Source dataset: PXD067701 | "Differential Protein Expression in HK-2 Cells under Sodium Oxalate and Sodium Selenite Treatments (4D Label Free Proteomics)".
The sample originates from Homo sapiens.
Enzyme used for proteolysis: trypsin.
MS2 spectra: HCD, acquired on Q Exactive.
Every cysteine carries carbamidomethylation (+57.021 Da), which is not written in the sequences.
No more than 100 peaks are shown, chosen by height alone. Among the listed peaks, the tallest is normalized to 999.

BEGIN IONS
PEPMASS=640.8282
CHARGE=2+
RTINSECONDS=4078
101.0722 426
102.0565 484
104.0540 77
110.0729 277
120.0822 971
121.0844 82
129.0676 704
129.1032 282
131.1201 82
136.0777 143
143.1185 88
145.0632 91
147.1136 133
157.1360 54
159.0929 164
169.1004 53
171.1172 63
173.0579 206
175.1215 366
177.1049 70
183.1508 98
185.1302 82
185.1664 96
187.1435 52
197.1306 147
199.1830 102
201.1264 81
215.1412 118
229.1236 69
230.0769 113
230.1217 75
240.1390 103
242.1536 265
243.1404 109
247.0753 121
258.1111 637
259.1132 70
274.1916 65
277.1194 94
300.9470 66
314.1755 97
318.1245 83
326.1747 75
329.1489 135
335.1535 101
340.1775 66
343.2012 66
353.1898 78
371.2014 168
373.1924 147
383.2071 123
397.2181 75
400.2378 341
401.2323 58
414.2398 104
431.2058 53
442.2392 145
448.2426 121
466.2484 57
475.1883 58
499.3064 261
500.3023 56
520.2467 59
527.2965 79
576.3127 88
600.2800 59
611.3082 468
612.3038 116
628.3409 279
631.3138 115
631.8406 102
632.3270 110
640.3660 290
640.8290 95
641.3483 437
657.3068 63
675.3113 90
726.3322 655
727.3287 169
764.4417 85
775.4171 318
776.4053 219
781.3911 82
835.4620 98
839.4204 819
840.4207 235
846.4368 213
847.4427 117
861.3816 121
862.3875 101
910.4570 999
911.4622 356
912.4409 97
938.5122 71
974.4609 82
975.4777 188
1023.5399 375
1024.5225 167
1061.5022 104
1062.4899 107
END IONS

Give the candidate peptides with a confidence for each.
GAELALDYLCR
Estimated probability: 0.99

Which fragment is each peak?
101.07 a2
102.06 imm E
129.07 b2
136.08 imm Y
175.12 y1
258.11 b3
259.11 b3 iso1
314.18 internal AEL
318.12 y2-NH3
335.15 y2
343.20 a4
353.19 b4-H2O
371.20 b4
414.24 a5
442.24 b5
448.24 y3
611.31 y4
640.83 precursor 2+
726.33 y5
727.33 y5 iso1
839.42 y6
840.42 y6 iso1
910.46 y7
911.46 y7 iso1
1023.54 y8

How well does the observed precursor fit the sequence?
Calculated m/z: 640.8188; error: +14.6 ppm.

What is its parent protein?
Protein cholesin (CHLSN, Q9BRJ6), residues 98 to 108.

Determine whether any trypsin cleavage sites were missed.
Zero.

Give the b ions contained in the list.
b2, b3, b4 and b5.